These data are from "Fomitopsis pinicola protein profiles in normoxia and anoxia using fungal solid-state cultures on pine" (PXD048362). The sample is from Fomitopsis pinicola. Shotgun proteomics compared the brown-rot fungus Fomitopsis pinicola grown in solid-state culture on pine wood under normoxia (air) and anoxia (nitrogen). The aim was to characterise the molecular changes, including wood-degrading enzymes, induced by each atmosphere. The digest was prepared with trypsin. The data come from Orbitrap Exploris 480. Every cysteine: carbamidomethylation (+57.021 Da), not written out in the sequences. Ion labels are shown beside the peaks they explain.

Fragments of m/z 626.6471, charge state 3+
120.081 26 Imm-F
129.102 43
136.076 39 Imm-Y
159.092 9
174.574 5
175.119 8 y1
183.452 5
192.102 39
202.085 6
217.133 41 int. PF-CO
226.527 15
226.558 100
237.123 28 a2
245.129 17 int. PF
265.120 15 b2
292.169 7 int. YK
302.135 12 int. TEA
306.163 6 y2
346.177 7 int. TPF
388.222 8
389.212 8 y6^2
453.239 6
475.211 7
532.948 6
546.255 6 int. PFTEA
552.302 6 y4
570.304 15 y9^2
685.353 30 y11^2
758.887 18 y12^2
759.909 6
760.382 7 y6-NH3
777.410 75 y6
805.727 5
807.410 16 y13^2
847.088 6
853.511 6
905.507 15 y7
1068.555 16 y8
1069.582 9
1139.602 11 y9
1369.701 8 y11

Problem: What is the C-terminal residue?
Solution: R, arginine.

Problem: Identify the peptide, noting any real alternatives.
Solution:
1. YTPFTEAYKPQVFMR: 0.99

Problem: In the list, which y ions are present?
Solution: y1, y2, y4, y6, y7, y8, y9, y11, y12 and y13.

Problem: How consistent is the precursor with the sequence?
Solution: Calc. m/z 626.6467, error +0.7 ppm.

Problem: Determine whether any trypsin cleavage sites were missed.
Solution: Missed sites: 0.